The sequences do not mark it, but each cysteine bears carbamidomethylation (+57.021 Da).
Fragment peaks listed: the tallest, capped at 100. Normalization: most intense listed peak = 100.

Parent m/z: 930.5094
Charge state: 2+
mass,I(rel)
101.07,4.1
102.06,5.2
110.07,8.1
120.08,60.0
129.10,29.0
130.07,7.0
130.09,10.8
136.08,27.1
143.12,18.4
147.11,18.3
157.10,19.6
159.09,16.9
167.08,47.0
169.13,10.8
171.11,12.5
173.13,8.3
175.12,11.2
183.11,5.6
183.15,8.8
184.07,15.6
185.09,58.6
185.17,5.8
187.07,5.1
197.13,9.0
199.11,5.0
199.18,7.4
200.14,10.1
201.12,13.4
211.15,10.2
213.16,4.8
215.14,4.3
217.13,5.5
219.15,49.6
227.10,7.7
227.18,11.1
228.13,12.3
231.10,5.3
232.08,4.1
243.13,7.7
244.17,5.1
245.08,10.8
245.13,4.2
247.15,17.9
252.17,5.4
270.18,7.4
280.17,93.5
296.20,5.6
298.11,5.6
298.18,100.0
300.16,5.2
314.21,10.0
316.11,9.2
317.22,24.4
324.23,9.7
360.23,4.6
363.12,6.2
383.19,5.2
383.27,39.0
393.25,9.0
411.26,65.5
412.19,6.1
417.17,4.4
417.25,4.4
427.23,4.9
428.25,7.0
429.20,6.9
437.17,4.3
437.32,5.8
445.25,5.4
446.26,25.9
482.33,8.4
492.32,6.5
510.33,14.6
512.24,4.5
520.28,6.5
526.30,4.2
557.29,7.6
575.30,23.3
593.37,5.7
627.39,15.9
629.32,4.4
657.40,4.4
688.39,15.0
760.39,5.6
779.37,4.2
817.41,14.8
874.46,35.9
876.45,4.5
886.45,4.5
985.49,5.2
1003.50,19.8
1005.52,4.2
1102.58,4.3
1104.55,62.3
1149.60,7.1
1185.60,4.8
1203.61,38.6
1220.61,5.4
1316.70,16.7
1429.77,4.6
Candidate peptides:
#1 FVPSLLVTEGEIEEGLK: 90%
Modifications: none
Molecular formula: C85H138N18O28
Precursor error: +6.2 ppm
Share of listed intensity explained: 55%
From protein: Acetylornithine aminotransferase, mitochondrial (arg-8, Q9P3I3)
Observed mass: 1859.004 Da
Peak labels: 102.06 = immonium E, 120.08 = immonium F, 129.10 = y1-18, 130.09 = y1-17, 147.11 = y1, 219.15 = a2, 247.15 = b2, 280.17 = int. PSL-18, 296.20 = int. SLL-18, 298.11 = int. EGE-18, 298.18 = int. PSL, 300.16 = int. GEI, 314.21 = int. SLL, 316.11 = int. EGE, 317.22 = y3, 411.26 = int. PSLL, 428.25 = y4-18, 429.20 = int. EGEI, 446.26 = y4, 510.33 = int. PSLLV, 526.30 = b5-18, 557.29 = y5-18, 575.30 = y5, 657.40 = b6, 688.39 = y6, 874.46 = y8, 985.49 = y9-18, 1003.50 = y9, 1104.55 = y10, 1185.60 = y11-18, 1203.61 = y11, 1316.70 = y12, 1429.77 = y13

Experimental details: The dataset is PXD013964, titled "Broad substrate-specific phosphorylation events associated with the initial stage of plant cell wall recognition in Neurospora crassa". This one is from Neurospora crassa. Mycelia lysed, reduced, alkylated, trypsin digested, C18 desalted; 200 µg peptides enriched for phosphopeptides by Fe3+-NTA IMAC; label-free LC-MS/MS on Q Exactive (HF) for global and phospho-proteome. Enzymatic digestion was performed using trypsin.